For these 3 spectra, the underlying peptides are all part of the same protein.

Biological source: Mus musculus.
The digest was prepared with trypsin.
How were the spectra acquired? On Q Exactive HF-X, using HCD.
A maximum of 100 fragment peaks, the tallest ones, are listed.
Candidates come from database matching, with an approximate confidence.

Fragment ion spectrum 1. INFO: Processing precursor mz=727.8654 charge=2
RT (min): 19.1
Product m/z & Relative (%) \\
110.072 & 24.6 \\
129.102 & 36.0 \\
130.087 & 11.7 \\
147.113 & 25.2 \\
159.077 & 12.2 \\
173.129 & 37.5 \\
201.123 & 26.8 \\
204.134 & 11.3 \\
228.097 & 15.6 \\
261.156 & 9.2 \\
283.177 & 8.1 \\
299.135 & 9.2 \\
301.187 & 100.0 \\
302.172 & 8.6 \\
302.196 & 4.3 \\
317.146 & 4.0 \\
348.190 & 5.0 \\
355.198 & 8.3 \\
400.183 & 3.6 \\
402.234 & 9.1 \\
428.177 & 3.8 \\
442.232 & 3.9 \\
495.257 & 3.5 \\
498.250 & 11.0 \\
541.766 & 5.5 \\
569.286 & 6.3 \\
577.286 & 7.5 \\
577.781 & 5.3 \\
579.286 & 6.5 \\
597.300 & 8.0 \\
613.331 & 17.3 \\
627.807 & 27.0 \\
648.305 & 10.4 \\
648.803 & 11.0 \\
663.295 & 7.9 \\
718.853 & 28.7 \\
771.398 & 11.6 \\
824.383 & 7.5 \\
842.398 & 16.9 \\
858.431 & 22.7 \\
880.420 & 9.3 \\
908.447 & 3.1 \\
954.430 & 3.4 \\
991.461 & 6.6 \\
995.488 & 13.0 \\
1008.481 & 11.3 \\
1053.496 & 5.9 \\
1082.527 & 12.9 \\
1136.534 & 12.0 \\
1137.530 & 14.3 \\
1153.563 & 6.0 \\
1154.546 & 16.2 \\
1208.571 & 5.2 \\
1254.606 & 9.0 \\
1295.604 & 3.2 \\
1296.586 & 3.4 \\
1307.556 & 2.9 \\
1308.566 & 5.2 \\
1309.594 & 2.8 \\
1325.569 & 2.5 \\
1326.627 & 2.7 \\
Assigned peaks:
147.113	y1 +K
204.134	y2 +G
301.187	y3 +P
402.234	y4 +T
613.331	y6 +PN
771.398	y8 +AS
858.431	y9 +S
995.488	y10 +H
498.250	y10^2+
1082.527	y11 +S
541.766	y11^2+
1153.563	y12 +A
577.286	y12^2+
1254.606	y13 +T
627.807	y13^2+
201.123	b2 +TV
302.172	b3 +T
597.300	b6 +ASH
842.398	b9 +SAS
1053.496	b11 +PN
1154.546	b12 +T
577.781	b12^2+
129.102	y1-18
130.087	y1-17
283.177	y3-18
355.198	b4-18
442.232	b5-18
579.286	b6-18
824.383	b9-18
1136.534	b12-18
173.129	a2
718.853	precursor-18^2+
299.135	internal SPN
400.183	internal SPNT
110.072	H immonium
Possible peptides:
- TVTASHSASPNTPGK (confidence 0.99)
Likely co-fragmented peptide: GTSAEQDNRFSNK, 2+, precursor 727.34. Ions: b2 159.077, y2 261.156, b4 317.146, y3 348.190, y4 495.257, y8 1008.481, y9 1137.530, y10 1208.571, y11 1295.604, b12 1307.556

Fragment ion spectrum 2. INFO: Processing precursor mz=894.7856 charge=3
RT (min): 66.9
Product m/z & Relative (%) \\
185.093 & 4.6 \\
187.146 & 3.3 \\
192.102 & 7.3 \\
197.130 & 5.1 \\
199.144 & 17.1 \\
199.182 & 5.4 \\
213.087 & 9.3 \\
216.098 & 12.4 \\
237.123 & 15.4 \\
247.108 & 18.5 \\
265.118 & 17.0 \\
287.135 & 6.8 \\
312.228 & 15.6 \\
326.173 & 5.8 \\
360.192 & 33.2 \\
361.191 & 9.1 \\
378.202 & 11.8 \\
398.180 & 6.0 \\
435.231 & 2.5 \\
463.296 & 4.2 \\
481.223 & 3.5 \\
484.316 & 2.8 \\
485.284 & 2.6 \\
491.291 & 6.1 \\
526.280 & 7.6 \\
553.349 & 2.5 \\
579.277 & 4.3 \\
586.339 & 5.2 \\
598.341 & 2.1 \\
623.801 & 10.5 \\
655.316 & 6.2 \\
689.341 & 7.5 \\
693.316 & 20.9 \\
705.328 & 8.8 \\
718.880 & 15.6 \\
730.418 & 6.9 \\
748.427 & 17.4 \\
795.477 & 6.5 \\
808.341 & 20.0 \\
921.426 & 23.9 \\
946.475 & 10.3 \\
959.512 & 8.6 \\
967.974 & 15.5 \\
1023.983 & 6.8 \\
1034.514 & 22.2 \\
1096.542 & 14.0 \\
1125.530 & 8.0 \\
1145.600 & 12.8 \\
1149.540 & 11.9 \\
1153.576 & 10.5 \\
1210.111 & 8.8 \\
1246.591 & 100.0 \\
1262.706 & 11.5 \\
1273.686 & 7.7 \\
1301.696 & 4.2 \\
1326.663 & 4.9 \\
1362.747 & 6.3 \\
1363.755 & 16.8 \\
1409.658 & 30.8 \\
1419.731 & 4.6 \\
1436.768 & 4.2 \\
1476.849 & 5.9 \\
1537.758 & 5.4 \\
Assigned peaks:
579.277	y5
693.316	y6 +N
808.341	y7 +D
921.426	y8 +L
1034.514	y9 +I
1149.540	y10 +D
1246.591	y11 +P
623.801	y11^2+
1409.658	y12 +Y
705.328	y12^2+
1537.758	y13 +K
967.974	y16^2+ +PNW
1096.542	y18^2+ +KE
265.118	b2 +YT
378.202	b3 +L
491.291	b4 +L
748.427	b6 +KE
959.512	b8 +PN
1145.600	b9 +W
1273.686	b10 +K
1436.768	b11 +Y
718.880	b11^2+
287.135	y2-17
1023.983	y17-17^2+
247.108	b2-18
360.192	b3-18
730.418	b6-18
1419.731	b11-17
237.123	a2
185.093	internal PD-28
213.087	internal PD
326.173	internal PDI
398.180	internal PNW
484.316	internal LLKE
526.280	internal PNWK
689.341	internal PNWKY
Possible peptides:
- YTLLKEPNWKYPDILDNSSTER (confidence 0.99)

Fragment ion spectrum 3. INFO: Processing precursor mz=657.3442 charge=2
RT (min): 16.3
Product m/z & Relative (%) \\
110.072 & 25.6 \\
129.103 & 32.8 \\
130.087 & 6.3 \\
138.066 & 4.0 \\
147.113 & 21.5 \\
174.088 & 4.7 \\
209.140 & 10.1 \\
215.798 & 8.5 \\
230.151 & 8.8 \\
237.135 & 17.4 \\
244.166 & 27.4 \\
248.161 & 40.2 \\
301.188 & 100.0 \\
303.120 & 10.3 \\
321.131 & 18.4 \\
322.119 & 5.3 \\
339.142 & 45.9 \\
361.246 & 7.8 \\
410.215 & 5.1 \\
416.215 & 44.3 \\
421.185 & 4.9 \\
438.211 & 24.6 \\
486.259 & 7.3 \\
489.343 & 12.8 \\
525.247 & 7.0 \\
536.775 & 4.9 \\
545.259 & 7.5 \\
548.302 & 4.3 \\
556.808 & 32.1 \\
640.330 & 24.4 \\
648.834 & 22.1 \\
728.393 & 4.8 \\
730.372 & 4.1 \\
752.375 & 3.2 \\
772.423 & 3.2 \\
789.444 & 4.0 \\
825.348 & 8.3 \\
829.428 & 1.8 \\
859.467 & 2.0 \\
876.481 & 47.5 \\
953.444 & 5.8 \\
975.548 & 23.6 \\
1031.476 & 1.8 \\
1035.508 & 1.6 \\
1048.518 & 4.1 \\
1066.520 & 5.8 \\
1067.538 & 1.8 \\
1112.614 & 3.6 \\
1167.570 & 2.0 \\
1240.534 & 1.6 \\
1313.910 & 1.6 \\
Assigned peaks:
147.113	y1 +K
248.161	y2 +T
361.246	y3 +I
489.343	y4 +K
789.444	y7 +QGD
876.481	y8 +S
975.548	y9 +V
1112.614	y10 +H
556.808	y10^2+
339.142	b3 +NSH
438.211	b4 +V
525.247	b5 +S
825.348	b8 +QGD
953.444	b9 +K
1066.520	b10 +I
1167.570	b11 +T
129.103	y1-18
130.087	y1-17
230.151	y2-18
772.423	y7-17
859.467	y8-17
548.302	y10-17^2+
321.131	b3-18
322.119	b3-17
421.185	b4-17
1048.518	b10-18
174.088	a2
410.215	a4
648.834	precursor-17^2+
209.140	internal HV-28
237.135	internal HV
110.072	H immonium
Possible peptides:
- NSHVSQGDKITK (confidence 0.99)

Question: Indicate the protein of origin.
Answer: MAX gene-associated protein (Mga, A2AWL7).